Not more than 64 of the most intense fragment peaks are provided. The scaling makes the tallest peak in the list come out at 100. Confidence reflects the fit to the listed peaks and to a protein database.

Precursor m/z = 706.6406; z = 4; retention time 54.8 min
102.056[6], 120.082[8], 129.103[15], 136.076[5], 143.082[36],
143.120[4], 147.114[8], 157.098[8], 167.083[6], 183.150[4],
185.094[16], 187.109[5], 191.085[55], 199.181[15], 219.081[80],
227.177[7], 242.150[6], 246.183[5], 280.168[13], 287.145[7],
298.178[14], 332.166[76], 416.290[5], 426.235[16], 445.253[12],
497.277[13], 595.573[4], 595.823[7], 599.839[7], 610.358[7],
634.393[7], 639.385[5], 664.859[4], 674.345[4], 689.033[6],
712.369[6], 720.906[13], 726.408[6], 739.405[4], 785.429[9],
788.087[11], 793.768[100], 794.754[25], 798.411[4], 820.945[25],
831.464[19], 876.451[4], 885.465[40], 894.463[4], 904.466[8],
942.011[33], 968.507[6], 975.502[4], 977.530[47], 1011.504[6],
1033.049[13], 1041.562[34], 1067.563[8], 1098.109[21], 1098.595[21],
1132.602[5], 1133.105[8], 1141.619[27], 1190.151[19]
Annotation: 102.056 [immonium E], 120.082 [immonium F], 129.103 [y1-H2O], 147.114 [y1], 157.098 [int PS-CO], 167.083 [int PS-H2O], 185.094 [int PS], 191.085 [a2], 199.181 [int LL-CO], 219.081 [b2], 227.177 [int LL], 242.150 [int LQ], 246.183 [y2], 280.168 [int LPS-H2O], 298.178 [int LPS], 332.166 [b3], 416.290 [y4], 426.235 [int PSLQ], 445.253 [b4], 497.277 [int PSLQA], 599.839 [y11^2], 610.358 [int PSLQAL], 634.393 [y6], 720.906 [y13^2], 785.429 [y14^2], 793.768 [y22^3], 820.945 [y15^2], 831.464 [y23^3], 885.465 [y16^2], 942.011 [y17^2], 977.530 [y18^2], 1033.049 [y19-NH3^2], 1041.562 [y19^2], 1098.109 [y20^2], 1132.602 [y21-H2O^2], 1133.105 [y21-NH3^2], 1141.619 [y21^2], 1190.151 [y22^2]
Rank 1: SMLLPSLQALEAELEARAHEFAGLVK (confidence 99%)
Theoretical neutral mass: 2822.5001 Da
Intensity explained: 80%
Backbone bonds with an ion: 17 of 25
From protein: Fumarate hydratase class II (fumC, Q72FY3)
Neutral mass: 2822.533 Da

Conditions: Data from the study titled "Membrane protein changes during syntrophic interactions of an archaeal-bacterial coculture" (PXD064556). Species in the dataset: Nitratidesulfovibrio vulgaris str. Hildenborough and Methanococcus maripaludis S2. Recorded for this sample: material: whole cells; medium: CCMA medium, anaerobic, 37 °C; time: stationary phase. The sample was digested using trypsin. The measurements used Orbitrap Exploris 480 as the mass spectrometer and HCD for fragmentation.